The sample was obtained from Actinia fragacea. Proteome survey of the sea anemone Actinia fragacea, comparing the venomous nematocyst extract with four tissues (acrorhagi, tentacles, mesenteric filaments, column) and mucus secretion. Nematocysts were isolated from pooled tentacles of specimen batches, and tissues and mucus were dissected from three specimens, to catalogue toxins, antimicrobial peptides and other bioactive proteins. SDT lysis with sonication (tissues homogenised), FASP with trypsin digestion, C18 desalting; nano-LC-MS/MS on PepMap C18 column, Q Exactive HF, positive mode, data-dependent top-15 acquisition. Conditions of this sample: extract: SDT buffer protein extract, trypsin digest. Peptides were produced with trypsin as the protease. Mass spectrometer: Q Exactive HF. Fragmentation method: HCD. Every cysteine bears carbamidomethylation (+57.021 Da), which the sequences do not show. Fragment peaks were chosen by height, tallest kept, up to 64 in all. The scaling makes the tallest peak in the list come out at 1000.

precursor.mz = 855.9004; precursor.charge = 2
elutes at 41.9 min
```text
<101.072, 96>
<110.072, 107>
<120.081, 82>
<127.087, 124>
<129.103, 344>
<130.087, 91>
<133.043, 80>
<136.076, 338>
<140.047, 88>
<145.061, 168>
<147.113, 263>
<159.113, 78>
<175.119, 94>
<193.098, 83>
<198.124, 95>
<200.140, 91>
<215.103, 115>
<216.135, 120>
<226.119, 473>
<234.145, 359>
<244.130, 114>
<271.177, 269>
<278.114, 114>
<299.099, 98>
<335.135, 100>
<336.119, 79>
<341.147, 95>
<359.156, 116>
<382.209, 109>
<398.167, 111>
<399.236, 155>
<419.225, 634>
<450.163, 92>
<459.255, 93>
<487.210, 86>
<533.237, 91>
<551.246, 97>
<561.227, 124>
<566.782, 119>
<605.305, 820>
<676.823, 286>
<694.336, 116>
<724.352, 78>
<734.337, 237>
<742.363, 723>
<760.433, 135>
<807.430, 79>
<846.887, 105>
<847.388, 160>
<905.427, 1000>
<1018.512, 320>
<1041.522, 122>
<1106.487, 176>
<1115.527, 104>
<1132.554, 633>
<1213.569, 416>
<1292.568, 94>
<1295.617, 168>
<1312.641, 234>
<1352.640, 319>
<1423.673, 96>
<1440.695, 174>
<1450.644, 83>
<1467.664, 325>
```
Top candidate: GSVDGYNIYHWGQSK
Probability correct: 99%
Not ruled out: nothing close
Modified residues: none | Formula: C77H107N21O24 | Error: +3.8 ppm | Bonds covered: 12 of 14 | Protein: Fibronectin type III domain-containing protein-like (LOC116286544, A0A6P8GZP3) | Location: 865-879 | Neutral mass: 1709.786 Da | Residues whose order the peaks leave open: G1-S2, G12-Q13
Fragment assignments: 147.113 y1 +K, 234.145 y2 +S, 419.225 y4 +GQ, 605.305 y5 +W, 742.363 y6 +H, 905.427 y7 +Y, 1018.512 y8 +I, 1132.554 y9 +N, 566.782 y9²⁺, 1295.617 y10 +Y, 1352.640 y11 +G, 676.823 y11²⁺, 1467.664 y12 +D, 734.337 y12²⁺, 145.061 b2 +GS, 244.130 b3 +V, 359.156 b4 +D, 1106.487 b10, 1292.568 b11 +W, 129.103 y1-H2O, 130.087 y1-NH3, 724.352 y6-H2O, 1115.527 y9-NH3, 1450.644 y12-NH3, 226.119 b3-H2O, 341.147 b4-H2O, 398.167 b5-H2O, 561.227 b6-H2O, 216.135 a3, 846.887 parent-H2O²⁺, 847.388 parent-NH3²⁺, 215.103 VD internal, 278.114 YN internal, 335.135 GYN internal, 336.119 DGY internal, 450.163 DGYN internal, 487.210 YHW internal, 101.072 imm Q, 110.072 imm H, 136.076 imm Y